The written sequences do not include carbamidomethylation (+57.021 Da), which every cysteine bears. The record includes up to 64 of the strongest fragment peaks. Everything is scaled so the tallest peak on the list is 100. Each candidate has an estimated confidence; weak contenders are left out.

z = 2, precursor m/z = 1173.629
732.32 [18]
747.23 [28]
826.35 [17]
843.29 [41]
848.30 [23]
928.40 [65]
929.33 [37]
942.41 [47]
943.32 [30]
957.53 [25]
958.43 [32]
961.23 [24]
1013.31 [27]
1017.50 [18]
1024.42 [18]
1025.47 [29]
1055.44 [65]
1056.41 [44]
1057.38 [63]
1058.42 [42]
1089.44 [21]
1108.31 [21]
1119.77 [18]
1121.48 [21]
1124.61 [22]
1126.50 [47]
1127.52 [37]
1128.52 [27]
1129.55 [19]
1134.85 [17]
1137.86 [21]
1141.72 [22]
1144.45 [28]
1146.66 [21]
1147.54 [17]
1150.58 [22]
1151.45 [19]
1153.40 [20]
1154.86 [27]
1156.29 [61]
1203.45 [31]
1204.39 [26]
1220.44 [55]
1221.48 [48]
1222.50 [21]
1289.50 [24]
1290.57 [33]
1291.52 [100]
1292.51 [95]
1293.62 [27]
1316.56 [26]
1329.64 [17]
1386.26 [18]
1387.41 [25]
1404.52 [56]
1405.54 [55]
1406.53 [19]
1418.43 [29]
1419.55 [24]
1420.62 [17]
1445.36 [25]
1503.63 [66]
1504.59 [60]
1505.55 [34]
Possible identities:
#1 VKDWTNVVIAYEPVWAIGTGK, strong, 90%
Modified residues: none
Calculated mass: 2345.2420 Da
Backbone bonds with an ion: 7 of 20
Precursor neutral mass: 2345.243 Da
Order taken from the database: V1-V7, P13-V14, W15-K21
Ion assignments: 732.32 y7 | 826.35 b7-NH3 | 843.29 b7 | 928.40 y9 | 929.33 y9 13C | 942.41 b8 | 943.32 b8 13C | 1055.44 b9 | 1056.41 b9 13C | 1057.38 y10 | 1058.42 y10 13C | 1126.50 b10 | 1127.52 b10 13C | 1220.44 y11 | 1221.48 y11 13C | 1289.50 b11 | 1291.52 y12 | 1292.51 y12 13C | 1404.52 y13 | 1405.54 y13 13C | 1503.63 y14 | 1504.59 y14 13C

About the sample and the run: Digested with trypsin. Tandem mass spectra were obtained by CID. Fragments were measured at unit resolution, so match them within 0.5 m/z.